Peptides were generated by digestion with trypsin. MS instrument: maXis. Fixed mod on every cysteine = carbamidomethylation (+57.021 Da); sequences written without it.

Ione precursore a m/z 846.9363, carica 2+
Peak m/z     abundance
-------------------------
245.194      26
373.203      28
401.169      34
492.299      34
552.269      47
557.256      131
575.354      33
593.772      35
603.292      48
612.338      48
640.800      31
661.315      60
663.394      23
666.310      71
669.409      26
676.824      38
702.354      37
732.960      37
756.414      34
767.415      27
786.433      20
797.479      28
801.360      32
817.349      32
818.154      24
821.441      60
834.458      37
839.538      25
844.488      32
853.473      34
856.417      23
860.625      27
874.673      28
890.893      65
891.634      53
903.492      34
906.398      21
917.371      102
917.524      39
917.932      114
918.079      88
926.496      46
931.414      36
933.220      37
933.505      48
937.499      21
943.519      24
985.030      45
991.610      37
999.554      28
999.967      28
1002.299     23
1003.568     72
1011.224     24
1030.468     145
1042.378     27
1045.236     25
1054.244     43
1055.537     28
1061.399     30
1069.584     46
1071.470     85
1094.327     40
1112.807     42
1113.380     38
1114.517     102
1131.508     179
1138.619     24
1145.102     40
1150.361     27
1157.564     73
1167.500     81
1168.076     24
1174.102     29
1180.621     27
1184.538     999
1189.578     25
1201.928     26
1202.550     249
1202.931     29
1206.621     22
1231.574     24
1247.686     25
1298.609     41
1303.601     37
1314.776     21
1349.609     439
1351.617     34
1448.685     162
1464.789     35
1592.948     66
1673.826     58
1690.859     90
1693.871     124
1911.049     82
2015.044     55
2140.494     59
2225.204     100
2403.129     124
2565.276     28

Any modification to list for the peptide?
No, there is none to report.

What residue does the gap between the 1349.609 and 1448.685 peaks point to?
Gap of 99.076 observed, consistent with residue mass 99.068 for valine (V).

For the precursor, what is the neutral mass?
The m/z less the proton mass (1.00728), all multiplied by 2, is 1691.858 Da.

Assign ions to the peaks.
mz,ion
1464.789,y13+
917.371,b8+
1030.468,b9+
1131.508,b10+
1202.550,b11+
1349.609,b12+
1448.685,b13+
557.256,b10-H2O++
1184.538,b11-H2O+
666.310,b12-H2O++

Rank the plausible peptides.
NNNEKDMALTAFVLI, firm

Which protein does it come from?
Complement C3 (C3, P01024), residues 1135 to 1149.

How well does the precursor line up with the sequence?
Calculated m/z 846.9349 implies an error of +1.6 ppm.

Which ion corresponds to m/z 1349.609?
m/z 1349.609, ion b12+, the first 12 residues (NNNEKDMALTAF), charge 1+.

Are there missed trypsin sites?
Yes, 1: after K5.